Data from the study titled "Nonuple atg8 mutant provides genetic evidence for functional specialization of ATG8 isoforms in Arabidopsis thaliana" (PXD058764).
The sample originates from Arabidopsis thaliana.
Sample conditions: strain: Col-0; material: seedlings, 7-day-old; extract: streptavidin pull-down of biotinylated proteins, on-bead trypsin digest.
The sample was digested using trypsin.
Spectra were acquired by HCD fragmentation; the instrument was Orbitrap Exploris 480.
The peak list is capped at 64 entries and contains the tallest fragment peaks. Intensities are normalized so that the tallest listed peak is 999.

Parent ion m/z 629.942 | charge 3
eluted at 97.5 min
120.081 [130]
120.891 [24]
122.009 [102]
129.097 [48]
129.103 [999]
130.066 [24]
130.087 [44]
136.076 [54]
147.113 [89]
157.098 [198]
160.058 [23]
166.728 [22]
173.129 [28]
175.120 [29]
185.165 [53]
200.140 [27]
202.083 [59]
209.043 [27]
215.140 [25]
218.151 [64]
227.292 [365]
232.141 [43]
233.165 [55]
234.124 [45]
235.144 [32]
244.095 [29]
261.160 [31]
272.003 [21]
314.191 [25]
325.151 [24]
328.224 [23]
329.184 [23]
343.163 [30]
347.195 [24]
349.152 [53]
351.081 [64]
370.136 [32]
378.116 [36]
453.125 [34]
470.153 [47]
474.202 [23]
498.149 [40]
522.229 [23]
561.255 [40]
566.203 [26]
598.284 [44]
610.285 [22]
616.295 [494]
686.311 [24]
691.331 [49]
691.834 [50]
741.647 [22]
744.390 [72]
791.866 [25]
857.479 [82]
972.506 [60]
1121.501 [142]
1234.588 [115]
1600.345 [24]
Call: GVC(+45.99)SNFLC(+45.99)DLKPGDEAK (confidence 99%)
Mods: methylthio (MMTS) blocking on C3 and methylthio (MMTS) blocking on C8
Calculated mass: 1886.8035 Da
Matched intensity: 69%
Backbone bonds with an ion: 12 of 16
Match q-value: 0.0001
Observed mass: 1886.804 Da
Order taken from the database: G1-V2, S4-N5, P12-D14
Fragment ions:
147.113	y1
218.151	y2
347.195	y3
616.295	y6
744.390	y7
857.479	y8
972.506	y9
1121.501	y10
561.255	y10++
1234.588	y11
691.331	y12++
791.866	y14++
157.098	b2
130.087	y1-NH3
200.140	y2-H2O
329.184	y3-H2O
598.284	y6-H2O
129.103	a2
202.083	int SN
233.165	int FL-CO
261.160	int FL
349.152	int SNF
351.081	int C(+45.99)SN
378.116	int LC(+45.99)D
498.149	int C(+45.99)SNF
120.081	F immonium
691.834	y12++ 13C